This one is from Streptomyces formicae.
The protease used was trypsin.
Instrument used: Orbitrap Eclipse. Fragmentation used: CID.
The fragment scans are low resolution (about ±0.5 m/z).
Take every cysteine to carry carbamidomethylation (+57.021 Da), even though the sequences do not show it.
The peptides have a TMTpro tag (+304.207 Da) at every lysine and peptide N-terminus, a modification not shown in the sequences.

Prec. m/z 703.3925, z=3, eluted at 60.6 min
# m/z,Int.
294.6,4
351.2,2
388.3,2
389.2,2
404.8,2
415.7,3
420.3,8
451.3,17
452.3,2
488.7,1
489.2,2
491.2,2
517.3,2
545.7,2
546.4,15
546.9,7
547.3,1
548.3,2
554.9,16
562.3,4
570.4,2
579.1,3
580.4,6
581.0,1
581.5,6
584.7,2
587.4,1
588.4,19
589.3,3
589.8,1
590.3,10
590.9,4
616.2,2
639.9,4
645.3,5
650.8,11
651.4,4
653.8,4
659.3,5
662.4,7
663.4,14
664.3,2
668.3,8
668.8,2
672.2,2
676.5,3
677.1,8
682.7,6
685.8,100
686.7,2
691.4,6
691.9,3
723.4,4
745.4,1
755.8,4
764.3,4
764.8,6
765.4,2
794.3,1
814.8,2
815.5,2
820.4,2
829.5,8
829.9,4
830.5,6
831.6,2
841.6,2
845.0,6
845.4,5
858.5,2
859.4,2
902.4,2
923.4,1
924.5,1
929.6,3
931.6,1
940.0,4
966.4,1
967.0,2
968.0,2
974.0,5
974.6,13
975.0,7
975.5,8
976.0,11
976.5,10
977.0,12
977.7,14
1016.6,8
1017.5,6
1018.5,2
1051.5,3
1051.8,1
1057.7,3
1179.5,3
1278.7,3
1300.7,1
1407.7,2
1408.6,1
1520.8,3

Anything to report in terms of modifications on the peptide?
The answer is no.

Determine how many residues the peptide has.
Its length is 14 residues.

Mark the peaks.
451.3  y1 +K
588.4  y2 +H
929.6  y5 +VEL
1057.7  y7 +GA
723.4  y10++ +PYQ
845.0  y13++ +AAT
420.3  b1 +D
562.3  b3 +AA
663.4  b4 +T
1051.5  b7 +PYQ
554.9  b8++ +G
1179.5  b9 +A
590.3  b9++
1278.7  b10 +V
639.9  b10++
1520.8  b12 +EL
829.5  b13++ +H
645.3  b4-H2O
452.3  y1 M+1
589.3  y2 M+1
664.3  b4 M+1

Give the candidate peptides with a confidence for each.
DAATPYQGAVELHK, 99%

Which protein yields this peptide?
Putative secreted tripeptidylaminopeptidase (KY5_0355c, A0A291Q1H4), residues 455 to 468.